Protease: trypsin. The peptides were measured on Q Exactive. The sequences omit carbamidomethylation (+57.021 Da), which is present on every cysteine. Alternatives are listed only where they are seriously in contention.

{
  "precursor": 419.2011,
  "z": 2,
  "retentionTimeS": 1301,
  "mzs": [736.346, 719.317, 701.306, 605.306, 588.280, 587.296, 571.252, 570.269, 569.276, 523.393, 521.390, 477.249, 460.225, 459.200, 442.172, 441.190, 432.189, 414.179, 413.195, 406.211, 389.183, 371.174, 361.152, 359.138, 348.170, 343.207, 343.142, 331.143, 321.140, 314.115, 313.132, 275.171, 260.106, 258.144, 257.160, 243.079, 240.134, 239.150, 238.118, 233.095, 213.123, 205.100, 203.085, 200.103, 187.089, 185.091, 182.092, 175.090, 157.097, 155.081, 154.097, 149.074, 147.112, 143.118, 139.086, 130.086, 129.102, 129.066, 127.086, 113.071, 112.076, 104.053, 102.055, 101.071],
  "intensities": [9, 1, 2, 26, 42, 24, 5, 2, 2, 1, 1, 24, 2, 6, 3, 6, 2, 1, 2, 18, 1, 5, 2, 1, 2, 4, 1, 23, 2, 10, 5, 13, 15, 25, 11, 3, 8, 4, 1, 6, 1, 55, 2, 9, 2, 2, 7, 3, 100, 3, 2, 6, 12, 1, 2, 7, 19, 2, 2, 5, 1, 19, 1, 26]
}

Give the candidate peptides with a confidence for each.
#1 TMQAMQK, 0.99

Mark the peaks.
147.112 is y1; 275.171 is y2; 406.211 is y3; 477.249 is y4; 605.306 is y5; 736.346 is y6; 233.095 is b2; 361.152 is b3; 432.189 is b4; 129.102 is y1-H2O; 130.086 is y1-NH3; 257.160 is y2-H2O; 258.144 is y2-NH3; 389.183 is y3-NH3; 460.225 is y4-NH3; 588.280 is y5-NH3; 719.317 is y6-NH3; 343.142 is b3-H2O; 414.179 is b4-H2O; 205.100 is a2; 175.090 is int(AM-CO); 200.103 is int(QA); 203.085 is int(AM); 260.106 is int(MQ); 331.143 is int(MQA); 459.200 is int(QAMQ); 101.071 is imm. Q; 104.053 is imm. M

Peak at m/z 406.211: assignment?
Peak at m/z 406.211, assigned y3: the last 3 residues (MQK), charge 1+.